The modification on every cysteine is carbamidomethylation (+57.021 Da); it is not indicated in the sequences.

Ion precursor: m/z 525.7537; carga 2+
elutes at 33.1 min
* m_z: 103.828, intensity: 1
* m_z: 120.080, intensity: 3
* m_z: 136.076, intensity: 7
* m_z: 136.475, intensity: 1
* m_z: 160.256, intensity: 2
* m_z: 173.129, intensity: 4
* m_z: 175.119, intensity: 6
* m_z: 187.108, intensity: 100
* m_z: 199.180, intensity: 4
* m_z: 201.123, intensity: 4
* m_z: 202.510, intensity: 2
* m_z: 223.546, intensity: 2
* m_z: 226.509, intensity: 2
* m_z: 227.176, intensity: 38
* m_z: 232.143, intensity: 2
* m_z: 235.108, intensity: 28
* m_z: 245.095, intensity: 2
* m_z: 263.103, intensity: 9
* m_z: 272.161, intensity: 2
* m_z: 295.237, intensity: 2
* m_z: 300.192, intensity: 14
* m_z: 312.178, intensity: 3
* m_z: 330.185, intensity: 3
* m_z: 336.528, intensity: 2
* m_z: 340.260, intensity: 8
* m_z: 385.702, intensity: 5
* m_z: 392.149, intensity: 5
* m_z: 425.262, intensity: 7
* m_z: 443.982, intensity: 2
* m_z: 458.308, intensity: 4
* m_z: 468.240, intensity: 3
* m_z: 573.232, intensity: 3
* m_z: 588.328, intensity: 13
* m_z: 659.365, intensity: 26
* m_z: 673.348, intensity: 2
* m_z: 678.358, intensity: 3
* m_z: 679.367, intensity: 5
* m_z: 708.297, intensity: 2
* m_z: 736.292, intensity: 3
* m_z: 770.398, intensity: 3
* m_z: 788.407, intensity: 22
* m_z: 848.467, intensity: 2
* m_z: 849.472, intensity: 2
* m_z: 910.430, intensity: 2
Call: DFEAYLHR - 0.99
Modified residues: none | Elemental formula: C48H67N13O14 | Share of listed intensity explained: 39% | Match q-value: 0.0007 | Source protein: Prolyl tripeptidyl peptidase (ptpA2, A0A0D8FVB9) | Location: 518-525
Annotation: 120.080 [immonium F], 136.076 [immonium Y], 175.119 [y1], 235.108 [a2], 245.095 [b2-H2O], 263.103 [b2], 312.178 [y2], 330.185 [y5^2], 385.702 [y6-H2O^2], 392.149 [b3], 425.262 [y3], 468.240 [y7^2], 588.328 [y4], 659.365 [y5], 770.398 [y6-H2O], 788.407 [y6]

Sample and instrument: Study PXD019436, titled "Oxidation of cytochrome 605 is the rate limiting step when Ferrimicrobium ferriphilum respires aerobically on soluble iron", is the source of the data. Sample organism: Ferrimicrobium acidiphilum DSM 19497. Recorded for this sample: strain: DSM 19497; material: cells. Enzymatic digestion was performed using trypsin. For these measurements the instrument was Orbitrap Fusion and fragmentation was done by HCD.